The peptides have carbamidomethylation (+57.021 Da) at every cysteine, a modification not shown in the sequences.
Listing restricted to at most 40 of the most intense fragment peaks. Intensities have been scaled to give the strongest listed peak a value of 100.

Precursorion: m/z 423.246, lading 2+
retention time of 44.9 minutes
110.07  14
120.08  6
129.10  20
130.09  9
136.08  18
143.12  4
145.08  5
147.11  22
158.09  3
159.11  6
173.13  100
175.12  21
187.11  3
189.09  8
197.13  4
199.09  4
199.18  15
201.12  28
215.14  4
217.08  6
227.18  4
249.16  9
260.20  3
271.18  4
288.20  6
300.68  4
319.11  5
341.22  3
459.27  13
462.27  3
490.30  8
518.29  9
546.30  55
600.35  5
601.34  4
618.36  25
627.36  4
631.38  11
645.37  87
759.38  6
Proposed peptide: SIVSGNLR
Match confidence: high, 99%
PTMs: none; Elemental formula: C35H64N12O12; Calculated mass: 844.4767 Da; Share of listed intensity explained: 58%; Cleavages seen: 5 of 7; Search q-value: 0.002; Measured neutral mass: 844.477 Da; Residues whose order the peaks leave open: S1-I2, G5-N6
Interpreted peaks: 175.12: y(1), 288.20: y(2), 459.27: y(4), 546.30: y(5), 645.37: y(6), 201.12: b(2), 158.09: y(1)-NH3, 271.18: y(2)-NH3, 627.36: y(6)-H2O, 173.13: a(2), 159.11: internal VS-CO, 187.11: internal VS

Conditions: The protease used was trypsin. Acquisition: HCD on Orbitrap Exploris 480.